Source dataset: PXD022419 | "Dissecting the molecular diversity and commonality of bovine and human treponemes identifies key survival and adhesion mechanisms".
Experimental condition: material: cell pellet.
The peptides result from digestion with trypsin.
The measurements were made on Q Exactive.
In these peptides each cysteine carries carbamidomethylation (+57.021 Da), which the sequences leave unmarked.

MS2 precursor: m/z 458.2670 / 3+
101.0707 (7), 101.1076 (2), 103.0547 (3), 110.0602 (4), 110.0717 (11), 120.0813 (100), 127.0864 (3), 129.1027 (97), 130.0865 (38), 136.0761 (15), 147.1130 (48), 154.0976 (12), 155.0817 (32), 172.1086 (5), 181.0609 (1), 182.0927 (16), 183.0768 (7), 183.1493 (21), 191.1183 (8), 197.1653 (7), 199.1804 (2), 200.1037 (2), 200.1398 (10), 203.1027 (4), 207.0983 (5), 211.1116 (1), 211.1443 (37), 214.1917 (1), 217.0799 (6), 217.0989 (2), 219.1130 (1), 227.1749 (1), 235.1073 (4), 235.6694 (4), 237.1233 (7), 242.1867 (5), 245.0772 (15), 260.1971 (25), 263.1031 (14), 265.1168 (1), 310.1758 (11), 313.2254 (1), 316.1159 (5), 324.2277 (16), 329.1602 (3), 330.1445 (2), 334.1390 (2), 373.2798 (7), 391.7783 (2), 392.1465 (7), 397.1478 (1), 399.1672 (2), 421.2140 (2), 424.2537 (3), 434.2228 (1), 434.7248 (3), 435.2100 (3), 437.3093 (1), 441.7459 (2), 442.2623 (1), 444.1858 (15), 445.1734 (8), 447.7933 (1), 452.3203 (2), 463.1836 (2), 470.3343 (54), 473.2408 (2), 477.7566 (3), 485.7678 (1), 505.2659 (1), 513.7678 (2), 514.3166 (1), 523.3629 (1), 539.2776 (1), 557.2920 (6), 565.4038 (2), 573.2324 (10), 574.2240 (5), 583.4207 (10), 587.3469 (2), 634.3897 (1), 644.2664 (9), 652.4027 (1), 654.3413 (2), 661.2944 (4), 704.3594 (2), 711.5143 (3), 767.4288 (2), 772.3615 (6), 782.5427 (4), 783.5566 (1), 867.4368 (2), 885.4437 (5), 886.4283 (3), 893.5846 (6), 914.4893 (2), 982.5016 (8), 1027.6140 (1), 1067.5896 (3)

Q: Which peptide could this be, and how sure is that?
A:
1. QAFDEAKIPLIK | very strong, 99%

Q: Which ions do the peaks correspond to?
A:
ion	m/z
a1	101.07
immonium K	101.11
immonium F	120.08
y1-H2O	129.10
y1-NH3	130.09
y1	147.11
a2	172.11
b2-H2O	182.09
b2-NH3	183.08
internal IP-CO	183.15
internal AF-CO	191.12
internal LI-CO	199.18
b2	200.10
internal AK	200.14
internal IP	211.14
internal DE-CO	217.08
internal AF	219.11
internal LI	227.17
internal FD-CO	235.11
y4++	235.67
y2-H2O	242.19
internal DE	245.08
y2	260.20
internal FD	263.10
internal AKI	313.23
internal DEA	316.12
internal IPL	324.23
b3-H2O	329.16
b3-NH3	330.14
internal AFD	334.14
y3	373.28
y7++	391.78
internal FDE	392.15
internal IPLI	437.31
b4-H2O	444.19
b4-NH3	445.17
y8-NH3++	447.79
y4-H2O	452.32
internal AFDE	463.18
y4	470.33
b10++	557.29
b5-H2O	573.23
b5-NH3	574.22
y5	583.42
y10++	587.35
b6-H2O	644.27
y6	711.51
b7-H2O	772.36
y7	782.54
b8-H2O	885.44
b8-NH3	886.43
y8-H2O	893.58
b9-H2O	982.50

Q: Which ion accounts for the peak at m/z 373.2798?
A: At m/z 373.2798 the ion is y3, which denotes the last 3 residues (LIK), charge 1+.